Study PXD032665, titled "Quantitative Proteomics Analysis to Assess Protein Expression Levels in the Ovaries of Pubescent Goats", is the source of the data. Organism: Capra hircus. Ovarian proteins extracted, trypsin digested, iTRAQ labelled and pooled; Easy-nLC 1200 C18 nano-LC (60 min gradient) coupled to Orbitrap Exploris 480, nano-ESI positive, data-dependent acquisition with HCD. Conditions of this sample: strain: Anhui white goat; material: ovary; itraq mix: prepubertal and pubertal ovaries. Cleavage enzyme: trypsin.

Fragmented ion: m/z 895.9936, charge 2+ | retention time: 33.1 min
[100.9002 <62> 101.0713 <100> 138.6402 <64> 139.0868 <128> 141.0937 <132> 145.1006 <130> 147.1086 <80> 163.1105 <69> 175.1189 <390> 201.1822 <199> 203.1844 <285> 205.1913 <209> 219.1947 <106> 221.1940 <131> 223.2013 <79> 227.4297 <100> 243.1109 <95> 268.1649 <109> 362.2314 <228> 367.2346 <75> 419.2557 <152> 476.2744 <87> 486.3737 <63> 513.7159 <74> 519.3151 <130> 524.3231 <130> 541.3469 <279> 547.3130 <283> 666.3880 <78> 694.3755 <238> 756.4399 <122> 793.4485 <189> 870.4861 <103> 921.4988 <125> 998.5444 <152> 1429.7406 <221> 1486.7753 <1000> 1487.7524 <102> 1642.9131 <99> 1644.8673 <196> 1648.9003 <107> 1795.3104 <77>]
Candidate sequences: {"(itraq8)-GGGAFVQNSQPVAVR": "99%"}
PTMs: an iTRAQ 8-plex tag on the N-terminus
Molecular formula: C71[13C]7H127N24[15N]O23
Theoretical neutral mass: 1789.9742 Da
Mass error: -0.9 ppm
Intensity explained: 47%
Bond coverage: 10 of 14
Residues whose order the peaks leave open: S9-Q10, P11-V14
Ions assigned:
101.0713  imm(Q)
175.1189  y1
268.1649  int(PVA)
362.2314  b1
367.2346  int(PVAV)
419.2557  b2
476.2744  b3
519.3151  a4
524.3231  y5-NH3
541.3469  y5
547.3130  b4
666.3880  a5
694.3755  b5
756.4399  y7
793.4485  b6
870.4861  y8
921.4988  b7
998.5444  y9
1429.7406  y14